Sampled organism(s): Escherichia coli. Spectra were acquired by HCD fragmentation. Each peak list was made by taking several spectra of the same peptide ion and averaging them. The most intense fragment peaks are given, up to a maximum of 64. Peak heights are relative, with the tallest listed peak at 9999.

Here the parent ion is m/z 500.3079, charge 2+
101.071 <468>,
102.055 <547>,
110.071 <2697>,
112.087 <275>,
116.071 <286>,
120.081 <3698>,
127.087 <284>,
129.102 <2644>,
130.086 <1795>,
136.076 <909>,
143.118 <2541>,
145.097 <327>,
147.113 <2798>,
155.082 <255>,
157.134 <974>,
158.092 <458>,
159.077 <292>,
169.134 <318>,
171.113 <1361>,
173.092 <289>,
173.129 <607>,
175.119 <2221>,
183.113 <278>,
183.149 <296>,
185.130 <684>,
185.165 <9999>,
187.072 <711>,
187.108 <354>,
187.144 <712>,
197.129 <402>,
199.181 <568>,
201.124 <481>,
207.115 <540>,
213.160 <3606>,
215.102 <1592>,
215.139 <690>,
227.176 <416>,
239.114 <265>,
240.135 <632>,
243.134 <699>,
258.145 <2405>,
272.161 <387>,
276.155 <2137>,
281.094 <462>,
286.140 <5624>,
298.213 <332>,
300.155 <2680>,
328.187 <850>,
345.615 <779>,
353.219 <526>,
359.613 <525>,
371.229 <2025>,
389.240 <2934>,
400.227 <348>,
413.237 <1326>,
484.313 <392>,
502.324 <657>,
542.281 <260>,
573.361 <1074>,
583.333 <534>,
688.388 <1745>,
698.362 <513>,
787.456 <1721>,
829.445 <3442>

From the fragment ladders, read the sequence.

The 2+ precursor ion, m/z 500.3079, has neutral mass 998.601 Da.

y series, reading in from the C-terminus, initial value water plus a proton (19.018):
y1 147.113: +128.095 = K
y2 276.155: +129.042 = E
y3 389.240: +113.085 = L/I
y4 502.324: +113.084 = L/I
y5 573.361: +71.037 = A
y6 688.388: +115.027 = D
y7 787.456: +99.068 = V
Remainder from the last y ion to MH+: 212.15 = a gap that may be L/I + V (this step gives no order)

Together the steps give [212.15 Da]VDALLEK, with each open stretch written as its mass. Mass does not tell L from I, so L stands for either.

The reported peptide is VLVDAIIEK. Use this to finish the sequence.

VL accounts for the 212.15 gap (calc. 212.152).
The peptide's calculated mass is 998.601 Da.

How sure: firm, 99%
Peak labels:
102.055 E immonium
129.102 y1-H2O+
130.086 y1-NH3+
147.113 y1+
157.134 int. AI-CO
159.077 int. DA-CO
185.130 int. AI
185.165 a2+
187.072 int. DA
187.108 int. VD-CO
199.181 int. II-CO
213.160 b2+
215.102 int. VD
215.139 int. IE-CO
227.176 int. II
243.134 int. IE
258.145 y2-H2O+
276.155 y2+
286.140 int. VDA
298.213 int. AII
300.155 int. DAI
328.187 int. LVD
371.229 y3-H2O+
389.240 y3+
413.237 int. DAII
484.313 y4-H2O+
502.324 y4+
573.361 y5+
688.388 y6+
787.456 y7+